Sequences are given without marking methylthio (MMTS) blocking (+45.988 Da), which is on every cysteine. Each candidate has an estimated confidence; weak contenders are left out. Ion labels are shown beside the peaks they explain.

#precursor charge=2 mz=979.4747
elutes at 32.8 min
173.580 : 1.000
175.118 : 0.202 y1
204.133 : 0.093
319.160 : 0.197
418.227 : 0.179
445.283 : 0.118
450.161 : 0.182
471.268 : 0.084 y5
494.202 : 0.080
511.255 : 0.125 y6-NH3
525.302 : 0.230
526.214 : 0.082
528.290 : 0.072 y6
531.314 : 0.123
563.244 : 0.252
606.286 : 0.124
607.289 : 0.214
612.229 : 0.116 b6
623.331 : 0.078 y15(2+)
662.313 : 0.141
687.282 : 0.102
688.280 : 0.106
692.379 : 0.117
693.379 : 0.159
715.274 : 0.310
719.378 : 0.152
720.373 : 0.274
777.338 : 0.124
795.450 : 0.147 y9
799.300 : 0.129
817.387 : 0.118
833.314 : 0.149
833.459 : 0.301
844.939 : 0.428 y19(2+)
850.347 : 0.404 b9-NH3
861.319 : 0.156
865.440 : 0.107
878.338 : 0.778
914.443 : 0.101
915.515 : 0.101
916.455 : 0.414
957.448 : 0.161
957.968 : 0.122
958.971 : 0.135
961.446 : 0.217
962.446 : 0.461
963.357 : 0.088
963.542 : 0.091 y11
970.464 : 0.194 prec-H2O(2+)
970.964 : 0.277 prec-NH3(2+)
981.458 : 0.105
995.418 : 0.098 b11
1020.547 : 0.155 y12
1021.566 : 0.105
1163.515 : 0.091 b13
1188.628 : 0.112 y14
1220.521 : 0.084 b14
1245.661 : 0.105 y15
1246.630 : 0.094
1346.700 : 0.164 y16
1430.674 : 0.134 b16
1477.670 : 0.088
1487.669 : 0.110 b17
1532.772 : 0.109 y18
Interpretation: N[Ammonia-loss]GDRGETGPAGPAGPIGPAGAR (prob. 70%)
Precursor neutral mass: 1956.935 Da

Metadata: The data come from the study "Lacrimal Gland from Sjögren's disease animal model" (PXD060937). Source species: Mus musculus. Digestion protease: trypsin. Precursors were fragmented using HCD; instrument: Orbitrap Fusion ETD.